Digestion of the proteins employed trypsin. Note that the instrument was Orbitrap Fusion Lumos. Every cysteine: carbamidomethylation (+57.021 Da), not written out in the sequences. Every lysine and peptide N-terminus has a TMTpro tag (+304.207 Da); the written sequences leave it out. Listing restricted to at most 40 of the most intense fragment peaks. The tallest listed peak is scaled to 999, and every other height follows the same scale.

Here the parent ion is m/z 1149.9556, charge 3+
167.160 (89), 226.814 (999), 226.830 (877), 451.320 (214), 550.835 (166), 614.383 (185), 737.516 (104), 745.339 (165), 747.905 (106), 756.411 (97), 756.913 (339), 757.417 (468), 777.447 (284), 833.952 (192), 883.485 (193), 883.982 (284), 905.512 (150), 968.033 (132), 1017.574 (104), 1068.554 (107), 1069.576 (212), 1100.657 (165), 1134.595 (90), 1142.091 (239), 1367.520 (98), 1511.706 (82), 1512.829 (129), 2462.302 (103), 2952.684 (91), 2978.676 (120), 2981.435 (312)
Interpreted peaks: 451.320 -> y1 +K | 614.383 -> y2 +Y | 777.447 -> y3 +Y | 905.512 -> y4 +Q | 1068.554 -> y5 +Y | 737.516 -> b1 +K | 1100.657 -> b4 +EYA | 550.835 -> b4++ | 1512.829 -> b8 | 756.913 -> b8++ | 833.952 -> b10++ +PG | 883.485 -> b11++ +V | 1069.576 -> b15++ | 747.905 -> b8-H2O++ | 968.033 -> b13-NH3++ | 757.417 -> b8++ iso1 | 883.982 -> b11++ iso1
Possible peptides:
- KEYAPAEDPGVVSVSEIYQYYK (99%)
Mods: only the fixed ones
Calculated monoisotopic mass: 3446.8431 Da
Mass error: +0.5 ppm
Bond coverage: 11 of 21
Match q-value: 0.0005
Observed mass: 3446.845 Da
Order not fixed by the main ion series: E2-A4, P5-D8, P9-G10, V12-S15, E16-I17